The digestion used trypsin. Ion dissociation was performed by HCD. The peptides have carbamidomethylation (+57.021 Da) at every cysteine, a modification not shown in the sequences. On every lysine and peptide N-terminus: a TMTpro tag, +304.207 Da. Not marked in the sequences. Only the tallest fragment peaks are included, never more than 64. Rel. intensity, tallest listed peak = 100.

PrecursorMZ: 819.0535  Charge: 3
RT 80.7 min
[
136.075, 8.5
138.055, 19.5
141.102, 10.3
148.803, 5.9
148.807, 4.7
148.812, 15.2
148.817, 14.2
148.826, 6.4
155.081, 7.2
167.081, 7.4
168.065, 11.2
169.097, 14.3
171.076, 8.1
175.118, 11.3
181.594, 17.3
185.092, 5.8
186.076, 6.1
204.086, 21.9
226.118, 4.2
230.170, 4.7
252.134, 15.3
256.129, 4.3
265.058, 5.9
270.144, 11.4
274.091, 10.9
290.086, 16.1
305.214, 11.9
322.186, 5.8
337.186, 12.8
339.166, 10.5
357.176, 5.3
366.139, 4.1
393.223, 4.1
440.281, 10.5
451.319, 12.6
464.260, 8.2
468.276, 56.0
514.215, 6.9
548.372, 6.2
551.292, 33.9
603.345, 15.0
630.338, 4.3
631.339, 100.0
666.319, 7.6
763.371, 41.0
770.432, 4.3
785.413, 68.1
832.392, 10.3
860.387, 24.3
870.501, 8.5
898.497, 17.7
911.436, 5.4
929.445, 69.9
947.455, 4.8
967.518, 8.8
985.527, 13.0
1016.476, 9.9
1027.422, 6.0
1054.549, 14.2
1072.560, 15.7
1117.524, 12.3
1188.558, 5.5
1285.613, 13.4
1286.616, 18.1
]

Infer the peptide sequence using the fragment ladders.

Given a precursor m/z of 819.0535 and a charge of 3+, the neutral mass equals 2454.139 Da.

Start at 19.018 (water plus a proton) and follow the y series from the C-terminus:
y1 175.118: +156.100 = R
y2 322.186: +147.068 = F
y3 393.223: +71.037 = A
y4 464.260: +71.037 = A
y5 551.292: +87.032 = S
y6 666.319: +115.027 = D
y7 763.371: +97.052 = P
y(n) 1027.422: +264.051 = an unresolved gap
From the final y ion to the whole peptide (MH+): 1427.72 = an unresolved gap

In the b series, reading runs from the N-terminus and begins at a proton (1.007):
b1 468.276: +467.269 = Y with the terminal +304.21
b2 631.339: +163.063 = Y
b4 785.413: +154.074 = a mass that would fit G + P
b5 898.497: +113.084 = L/I
b6 985.527: +87.030 = S
b7 1072.560: +87.033 = S

The complement of y 1027.422 lies 356.17 from b 1072.560: an unresolved gap

So far the sequence reads YY[154.074]LSS[356.17][264.051]PDSAAFR, with masses in place of the unread parts. L is written for L/I.

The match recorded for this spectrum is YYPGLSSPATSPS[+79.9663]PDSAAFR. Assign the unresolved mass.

The gap of 154.074 is PG, calculated 154.074.
The gap of 356.17 is PATS, calculated 356.170.
The gap of 264.051 is PS[+79.9663], calculated 264.051.
Peptide mass: 2454.143 Da (calculated).

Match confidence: high, 98%
Explained peaks:
- y1, 175.12
- y2, 322.19
- y3, 393.22
- y4, 464.26
- y5, 551.29
- y6, 666.32
- y7, 763.37
- y9, 1027.42
- y9 2+, 514.22
- b1, 468.28
- b2, 631.34
- b4, 785.41
- b5, 898.50
- b6, 985.53
- b7, 1072.56
- y8-H3PO4, 832.39
- y9-H3PO4, 929.45
- y10-H3PO4, 1016.48
- y11-H3PO4, 1117.52
- y12-H3PO4, 1188.56
- y13-H3PO4, 1285.61
- b6-H2O, 967.52
- b7-H2O, 1054.55
- a1, 440.28
- a2, 603.35
- a5, 870.50
- int PA-CO, 141.10
- int PG, 155.08
- int SP-H2O, 167.08
- int PA, 169.10
- int SP, 185.09
- int PAT-H2O, 252.13
- int SPA, 256.13
- int PS[+79.9663], 265.06
- int PAT, 270.14
- int SPAT, 357.18
- imm. Y, 136.08
- whole tag, 305.21
- y13-H3PO4 iso1, 1286.62